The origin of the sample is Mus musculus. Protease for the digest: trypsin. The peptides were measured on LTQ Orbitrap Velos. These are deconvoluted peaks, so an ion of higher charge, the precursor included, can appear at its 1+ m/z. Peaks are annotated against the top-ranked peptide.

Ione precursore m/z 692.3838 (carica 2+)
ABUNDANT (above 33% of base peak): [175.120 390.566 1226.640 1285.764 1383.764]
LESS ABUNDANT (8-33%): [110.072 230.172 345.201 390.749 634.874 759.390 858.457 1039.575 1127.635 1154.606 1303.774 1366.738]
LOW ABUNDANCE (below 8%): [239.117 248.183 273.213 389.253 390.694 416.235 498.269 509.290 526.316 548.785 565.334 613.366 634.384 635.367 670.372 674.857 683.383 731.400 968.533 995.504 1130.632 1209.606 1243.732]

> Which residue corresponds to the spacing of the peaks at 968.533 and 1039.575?
Here the gap is 71.042, a match for alanine (A) with its residue mass of 71.037.

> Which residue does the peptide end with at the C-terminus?
Arginine, symbol R.

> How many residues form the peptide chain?
10 residues.

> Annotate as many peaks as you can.
- y1 +R, 175.120
- y3 +TL, 389.253
- y4 +H, 526.316
- y8, 968.533
- y9 +A, 1039.575
- b1 +[TMT6plex]-D, 345.201
- b2 +A, 416.235
- b5 +NTQ, 759.390
- b6 +V, 858.457
- b7 +H, 995.504
- b7++, 498.269
- b8++ +T, 548.785
- y4-NH3, 509.290
- precursor-H2O++, 683.383
- precursor, 1383.764
- immonium H, 110.072
- tag ion, 230.172

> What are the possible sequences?
#1 [TMT6plex]-DANTQVHTLR [99%]

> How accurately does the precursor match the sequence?
Theory gives m/z 692.3807; the error is then +4.4 ppm.